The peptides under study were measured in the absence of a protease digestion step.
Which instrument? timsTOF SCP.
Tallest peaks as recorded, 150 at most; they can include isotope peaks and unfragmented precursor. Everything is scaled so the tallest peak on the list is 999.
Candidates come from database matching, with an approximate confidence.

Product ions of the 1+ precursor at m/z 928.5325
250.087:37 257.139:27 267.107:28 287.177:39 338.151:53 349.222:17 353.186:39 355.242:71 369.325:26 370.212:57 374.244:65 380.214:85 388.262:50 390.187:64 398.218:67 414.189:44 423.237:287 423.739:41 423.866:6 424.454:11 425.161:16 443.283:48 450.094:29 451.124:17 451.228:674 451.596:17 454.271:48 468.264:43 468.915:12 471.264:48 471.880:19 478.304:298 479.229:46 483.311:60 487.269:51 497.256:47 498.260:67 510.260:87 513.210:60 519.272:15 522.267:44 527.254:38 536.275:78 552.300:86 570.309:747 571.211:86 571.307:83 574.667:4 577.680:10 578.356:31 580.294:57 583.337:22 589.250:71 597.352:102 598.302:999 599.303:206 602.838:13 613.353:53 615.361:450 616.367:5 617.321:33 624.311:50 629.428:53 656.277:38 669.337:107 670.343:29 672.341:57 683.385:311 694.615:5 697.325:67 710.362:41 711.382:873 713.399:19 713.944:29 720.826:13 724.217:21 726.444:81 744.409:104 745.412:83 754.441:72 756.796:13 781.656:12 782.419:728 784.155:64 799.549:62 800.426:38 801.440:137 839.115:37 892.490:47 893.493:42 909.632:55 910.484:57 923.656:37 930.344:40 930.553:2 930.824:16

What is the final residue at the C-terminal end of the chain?
Lysine (K).

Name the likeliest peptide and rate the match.
LAEHFLAK (very high, 99%)

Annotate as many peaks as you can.
267.107 -> int EH, 338.151 -> int AEH, 398.218 -> int HFL, 423.237 -> a4, 451.228 -> b4, 478.304 -> y4, 527.254 -> int EHFL, 570.309 -> a5, 571.307 -> a5 13C, 580.294 -> b5-H2O, 598.302 -> b5, 599.303 -> b5 13C, 615.361 -> y5, 616.367 -> y5 13C, 683.385 -> a6, 711.382 -> b6, 744.409 -> y6, 745.412 -> y6 13C, 782.419 -> b7

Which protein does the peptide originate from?
SLIT-ROBO Rho GTPase-activating protein 2C (SRGAP2C, P0DJJ0), residues 70 to 77.

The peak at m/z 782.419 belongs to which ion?
m/z 782.419 is identified as b7, representing the first 7 residues (LAEHFLA), charge 1+.

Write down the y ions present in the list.
y4, y5 and y6.